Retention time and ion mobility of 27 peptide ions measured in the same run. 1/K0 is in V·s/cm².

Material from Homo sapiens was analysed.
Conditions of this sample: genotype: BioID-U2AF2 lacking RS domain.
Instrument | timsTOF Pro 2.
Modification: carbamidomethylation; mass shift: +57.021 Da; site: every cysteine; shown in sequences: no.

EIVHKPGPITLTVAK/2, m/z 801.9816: 50.8 min, 1/K0 1.100
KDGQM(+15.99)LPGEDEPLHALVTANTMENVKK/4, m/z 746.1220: 63.9 min, 1/K0 0.992
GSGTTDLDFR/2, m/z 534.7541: 46.2 min, 1/K0 0.887
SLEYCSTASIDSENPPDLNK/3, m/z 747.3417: 61.2 min, 1/K0 0.960
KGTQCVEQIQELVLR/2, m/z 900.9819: 67.2 min, 1/K0 1.152
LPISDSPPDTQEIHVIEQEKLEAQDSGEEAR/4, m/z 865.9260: 70.1 min, 1/K0 1.055
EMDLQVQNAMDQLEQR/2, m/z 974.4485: 77.3 min, 1/K0 1.158
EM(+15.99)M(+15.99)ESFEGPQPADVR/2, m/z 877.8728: 49.6 min, 1/K0 1.073
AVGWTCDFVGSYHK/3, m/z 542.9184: 61.0 min, 1/K0 0.849
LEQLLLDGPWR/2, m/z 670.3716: 82.9 min, 1/K0 0.966
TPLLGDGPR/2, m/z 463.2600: 45.1 min, 1/K0 0.833
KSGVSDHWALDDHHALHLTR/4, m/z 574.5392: 45.8 min, 1/K0 0.895
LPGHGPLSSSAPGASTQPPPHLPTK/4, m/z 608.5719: 51.2 min, 1/K0 0.950
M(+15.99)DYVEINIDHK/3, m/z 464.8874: 52.2 min, 1/K0 0.789
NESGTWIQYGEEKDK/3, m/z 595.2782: 46.6 min, 1/K0 0.890
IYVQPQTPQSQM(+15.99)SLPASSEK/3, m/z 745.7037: 53.0 min, 1/K0 0.937
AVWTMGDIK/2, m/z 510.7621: 61.5 min, 1/K0 0.859
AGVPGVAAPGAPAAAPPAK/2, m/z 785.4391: 54.4 min, 1/K0 1.167
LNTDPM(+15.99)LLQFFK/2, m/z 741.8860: 87.3 min, 1/K0 1.009
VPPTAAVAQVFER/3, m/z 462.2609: 71.0 min, 1/K0 0.827
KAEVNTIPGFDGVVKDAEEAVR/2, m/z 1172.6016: 77.8 min, 1/K0 1.313
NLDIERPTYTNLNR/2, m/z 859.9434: 55.6 min, 1/K0 1.123
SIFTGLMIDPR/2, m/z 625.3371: 83.3 min, 1/K0 0.989
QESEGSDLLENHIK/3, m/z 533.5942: 47.7 min, 1/K0 0.871
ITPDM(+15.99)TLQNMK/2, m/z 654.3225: 51.0 min, 1/K0 0.998
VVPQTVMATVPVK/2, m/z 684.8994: 63.1 min, 1/K0 1.050
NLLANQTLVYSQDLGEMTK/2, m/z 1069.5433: 81.8 min, 1/K0 1.228